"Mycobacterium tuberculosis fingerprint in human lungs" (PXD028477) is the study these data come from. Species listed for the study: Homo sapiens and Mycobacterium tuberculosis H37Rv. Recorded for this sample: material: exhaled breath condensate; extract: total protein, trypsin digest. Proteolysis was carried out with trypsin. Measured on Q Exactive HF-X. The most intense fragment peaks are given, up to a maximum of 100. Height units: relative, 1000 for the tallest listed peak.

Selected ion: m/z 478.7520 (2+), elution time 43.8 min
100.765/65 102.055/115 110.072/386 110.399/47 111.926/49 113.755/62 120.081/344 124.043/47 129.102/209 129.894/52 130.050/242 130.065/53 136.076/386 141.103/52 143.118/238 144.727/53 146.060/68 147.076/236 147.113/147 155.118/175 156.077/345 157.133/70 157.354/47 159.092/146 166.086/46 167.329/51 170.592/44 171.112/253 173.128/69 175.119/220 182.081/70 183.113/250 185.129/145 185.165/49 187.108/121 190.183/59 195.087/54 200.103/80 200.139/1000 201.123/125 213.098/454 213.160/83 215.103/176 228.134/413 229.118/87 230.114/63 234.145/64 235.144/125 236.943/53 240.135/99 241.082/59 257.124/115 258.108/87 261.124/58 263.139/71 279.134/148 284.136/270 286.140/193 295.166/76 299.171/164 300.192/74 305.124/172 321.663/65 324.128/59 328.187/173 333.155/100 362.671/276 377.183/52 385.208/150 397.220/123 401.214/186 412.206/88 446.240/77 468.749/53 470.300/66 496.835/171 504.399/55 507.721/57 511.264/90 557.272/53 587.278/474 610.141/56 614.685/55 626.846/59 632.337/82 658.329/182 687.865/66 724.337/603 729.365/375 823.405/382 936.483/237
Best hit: NLAFNLAGH (near certain)
Mods: none | Formula: C43H65N13O12 | Bonds covered: 7 of 8 | Protein: Superoxide dismutase [Fe] (sodB, P9WGE7) | Protein positions: 65-73 | Neutral mass: 955.489 Da | Cleavage: one end was not made by the enzyme
What each peak is: 110.072 = imm(H) | 120.081 = imm(F) | 156.077 = y1 | 195.087 = y2-H2O | 200.139 = a2 | 213.098 = y2 | 228.134 = b2 | 284.136 = y3 | 299.171 = b3 | 333.155 = int AFN | 397.220 = y4 | 446.240 = b4 | 511.264 = y5 | 658.329 = y6 | 729.365 = y7